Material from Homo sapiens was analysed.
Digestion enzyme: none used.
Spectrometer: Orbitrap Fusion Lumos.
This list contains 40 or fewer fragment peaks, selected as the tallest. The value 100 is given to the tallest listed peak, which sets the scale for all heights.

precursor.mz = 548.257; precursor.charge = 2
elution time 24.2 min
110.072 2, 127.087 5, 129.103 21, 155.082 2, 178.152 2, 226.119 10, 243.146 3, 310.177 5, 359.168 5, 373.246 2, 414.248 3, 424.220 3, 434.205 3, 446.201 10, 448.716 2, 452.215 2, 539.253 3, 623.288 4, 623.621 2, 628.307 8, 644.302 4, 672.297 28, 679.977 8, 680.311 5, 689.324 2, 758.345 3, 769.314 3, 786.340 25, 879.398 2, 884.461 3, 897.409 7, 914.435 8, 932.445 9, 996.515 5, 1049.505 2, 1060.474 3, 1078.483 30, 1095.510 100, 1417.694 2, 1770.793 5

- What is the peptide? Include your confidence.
  1) RSDSPENKY: very strong

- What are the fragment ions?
  310.177 y2; 359.168 b3; 424.220 y3; 446.201 b4; 448.716 b8-18^2; 539.253 precursor-18^2; 644.302 a6; 672.297 b6; 758.345 a7; 769.314 b7-17; 786.340 b7; 897.409 b8-17; 914.435 b8; 1095.510 precursor

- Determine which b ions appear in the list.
  b3, b4, b6, b7 and b8.

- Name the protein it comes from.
  WW domain-containing adapter protein with coiled-coil (WAC, Q9BTA9), residues 61 to 69.

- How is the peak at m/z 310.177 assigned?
  At m/z 310.177 the ion is y2, which denotes the last 2 residues (KY), charge 1+.

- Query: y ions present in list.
  y2 and y3.